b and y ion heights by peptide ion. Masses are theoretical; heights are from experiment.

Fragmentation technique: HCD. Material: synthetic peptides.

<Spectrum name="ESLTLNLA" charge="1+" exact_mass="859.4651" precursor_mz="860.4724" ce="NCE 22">
<mz>771.425 658.341 544.298 531.314 431.214 430.266</mz>
<intensity>100.0 42.0 24.0 15.0 14.0 11.0</intensity>
<label>"b7" "b6" "b5" "y5" "b4" "y4"</label>
</Spectrum>

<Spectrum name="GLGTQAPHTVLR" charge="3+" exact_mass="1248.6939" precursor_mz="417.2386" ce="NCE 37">
<mz>722.431 175.119 488.319 793.468 313.193 625.378 361.719 171.113 387.271 921.526 288.203 228.134</mz>
<intensity>100.0 41.0 37.0 29.0 23.0 22.0 14.0 13.0 11.0 8.0 7.0 3.0</intensity>
<label>"y6" "y1" "y4" "y7" "y5²⁺" "y5" "y6²⁺" "b2" "y3" "y8" "y2" "b3"</label>
</Spectrum>

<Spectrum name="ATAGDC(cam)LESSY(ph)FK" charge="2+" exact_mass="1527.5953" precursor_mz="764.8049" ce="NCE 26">
<mz>678.763 711.275 1285.481 840.318 953.402 729.286 1356.518 1113.432 173.092 624.243 1228.459 294.181 416.178 537.211 643.244 557.220 147.113 818.335 301.151 689.292 576.208 614.733 905.367 244.129 1235.429</mz>
<intensity>100.0 74.0 58.0 55.0 40.0 33.0 32.0 31.0 27.0 22.0 22.0 18.0 17.0 17.0 12.0 11.0 10.0 9.0 8.0 8.0 7.0 4.0 3.0 1.0 1.0</intensity>
<label>"y11²⁺" "y5" "y10" "y6" "y7" "y12²⁺" "y11" "y8" "b2" "y4" "y9" "y2" "b5" "y3" "y10²⁺" "y8²⁺" "y1" "b8" "b4" "b7" "b6" "y9²⁺" "b9" "b3" "b11"</label>
</Spectrum>

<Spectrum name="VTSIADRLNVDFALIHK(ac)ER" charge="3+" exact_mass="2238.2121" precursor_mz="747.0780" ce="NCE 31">
<mz>1020.055 611.326 1070.579 724.410 919.997 1184.627 306.167 837.494 201.123 474.267 908.531 1055.600 976.539 592.817 175.119 826.965 1402.733 362.709 970.532 419.251 884.479 1170.627 528.303 454.769 666.351 701.870 304.162 1515.817 1628.901 485.769 1069.600 288.155 883.483 1269.695 1331.695 585.817 635.351 743.405 758.412 1383.738</mz>
<intensity>100.0 63.0 45.0 43.0 35.0 31.0 28.0 27.0 21.0 19.0 19.0 19.0 18.0 14.0 13.0 13.0 13.0 12.0 11.0 10.0 10.0 10.0 7.0 6.0 6.0 6.0 5.0 5.0 5.0 4.0 4.0 2.0 2.0 2.0 2.0 1.0 1.0 1.0 1.0 1.0</intensity>
<label>"y17²⁺" "y4" "y18²⁺" "y5" "y15²⁺" "b11" "y4²⁺" "y6" "b2" "y3" "y7" "y8" "y16²⁺" "b11²⁺" "y1" "y13²⁺" "b13" "y5²⁺" "b9" "y6²⁺" "y14²⁺" "y9" "y8²⁺" "y7²⁺" "b12²⁺" "b13²⁺" "y2" "b14" "b15" "b9²⁺" "b10" "b3" "b16²⁺" "y10" "b12" "y9²⁺" "y10²⁺" "b7" "b14²⁺" "y11"</label>
</Spectrum>

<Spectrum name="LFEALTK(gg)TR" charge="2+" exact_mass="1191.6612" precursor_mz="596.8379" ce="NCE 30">
<mz>932.516 619.352 803.473 732.436 261.160 518.305 390.202 461.239 1079.584 276.167 175.119 540.296 466.762 310.180 366.722 574.324 402.240</mz>
<intensity>100.0 65.0 65.0 49.0 47.0 19.0 18.0 16.0 12.0 11.0 8.0 8.0 3.0 2.0 2.0 2.0 1.0</intensity>
<label>"y7" "y4" "y6" "y5" "b2" "y3" "b3" "b4" "y8" "y2" "y1" "y8²⁺" "y7²⁺" "y4²⁺" "y5²⁺" "b5" "y6²⁺"</label>
</Spectrum>

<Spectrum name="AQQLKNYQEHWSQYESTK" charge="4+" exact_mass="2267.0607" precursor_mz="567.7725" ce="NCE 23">
<mz>690.329 200.103 647.643 627.298 821.392 711.818 733.015 609.948 850.371 335.193 464.235 647.789 328.162 793.350 842.389 620.807 757.363 314.153 441.246 505.244 514.738 529.235 547.930 583.267 683.383 755.357 1028.468 147.113 713.847 902.924 914.418</mz>
<intensity>100.0 27.5 21.4 9.2 8.2 7.1 7.1 6.1 6.1 5.1 5.1 5.1 4.1 4.1 4.1 3.1 3.1 2.0 2.0 2.0 2.0 2.0 2.0 2.0 2.0 2.0 2.0 1.0 1.0 1.0 1.0</intensity>
<label>"y16³⁺" "b2" "y15³⁺" "y5" "b13²⁺" "y11²⁺" "y17³⁺" "y14³⁺" "y13²⁺" "y3" "y4" "y10²⁺" "b3" "y12²⁺" "y7" "b10²⁺" "b12²⁺" "y5²⁺" "b4" "b12³⁺" "y8²⁺" "y12³⁺" "b13³⁺" "y9²⁺" "b6" "y6" "y8" "y1" "b11²⁺" "b14²⁺" "y14²⁺"</label>
</Spectrum>

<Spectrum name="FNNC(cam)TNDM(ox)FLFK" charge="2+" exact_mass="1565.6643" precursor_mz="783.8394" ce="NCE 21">
<mz>653.284 294.181 1031.487 262.119 1305.560 930.439 1191.517 710.305 147.113 376.162 536.192 407.265 554.334 816.396 701.369 1273.498 1420.566 637.240 596.262 1160.414 751.283 1013.345 1419.603</mz>
<intensity>100.0 51.0 49.0 43.0 36.0 34.0 34.0 32.0 27.0 19.0 18.0 17.0 17.0 16.0 15.0 11.0 11.0 8.0 6.0 5.0 4.0 3.0 2.0</intensity>
<label>"y10²⁺" "y2" "y8" "b2" "y10" "y7" "y9" "y11²⁺" "y1" "b3" "b4" "y3" "y4" "y6" "y5" "b10" "b11" "b5" "y9²⁺" "b9" "b6" "b8" "y11"</label>
</Spectrum>

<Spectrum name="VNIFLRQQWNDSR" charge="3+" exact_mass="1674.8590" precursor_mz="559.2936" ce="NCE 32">
<mz>731.881 675.339 788.903 262.151 214.119 601.805 545.263 175.119 677.300 491.221 327.203 1202.603 1089.518 377.178 933.417</mz>
<intensity>100.0 98.0 66.0 55.0 46.0 39.0 17.0 11.0 9.0 7.0 6.0 6.0 5.0 3.0 3.0</intensity>
<label>"y11²⁺" "y10²⁺" "y12²⁺" "y2" "b2" "y9²⁺" "y8²⁺" "y1" "y5" "y4" "b3" "y9" "y8" "y3" "y7"</label>
</Spectrum>

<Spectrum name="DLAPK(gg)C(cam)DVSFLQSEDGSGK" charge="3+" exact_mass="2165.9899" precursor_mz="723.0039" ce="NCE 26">
<mz>934.428 229.118 679.289 807.348 969.947 300.155 920.432 1154.532 1067.500 592.257 348.188 460.720 463.215 1247.573 404.178 534.254 1100.504 147.113 914.404 1013.472 204.134 577.770 624.290</mz>
<intensity>100.0 47.0 30.0 27.0 23.0 21.0 15.0 9.0 7.0 6.0 5.0 5.0 4.0 4.0 3.0 3.0 3.0 2.0 2.0 2.0 1.0 1.0 1.0</intensity>
<label>"y16²⁺" "b2" "y7" "y8" "y17²⁺" "b3" "y9" "y11" "y10" "y6" "y4" "y9²⁺" "y5" "b10" "y8²⁺" "y10²⁺" "b9" "y1" "b7" "b8" "y2" "y11²⁺" "b10²⁺"</label>
</Spectrum>

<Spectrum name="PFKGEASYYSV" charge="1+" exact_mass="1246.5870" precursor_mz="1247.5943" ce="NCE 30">
<mz>880.420 1043.483 373.223 630.325 245.128 717.357 1130.515 1003.473 559.287</mz>
<intensity>100.0 96.0 67.0 56.0 51.0 51.0 49.0 40.0 38.0</intensity>
<label>"b8" "b9" "b3" "b6" "b2" "b7" "b10" "y9" "b5"</label>
</Spectrum>

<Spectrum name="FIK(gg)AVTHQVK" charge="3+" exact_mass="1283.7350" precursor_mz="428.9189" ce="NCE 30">
<mz>512.799 612.346 782.452 711.415 511.299 569.341 147.113 374.240 261.160 246.181 306.677 391.730 256.153 503.298 574.335</mz>
<intensity>100.0 68.0 62.0 46.0 43.0 32.0 26.0 20.0 19.0 16.0 15.0 13.0 8.0 6.0 6.0</intensity>
<label>"y8²⁺" "y5" "y7" "y6" "y4" "y9²⁺" "y1" "y3" "b2" "y2" "y5²⁺" "y7²⁺" "y4²⁺" "b3" "b4"</label>
</Spectrum>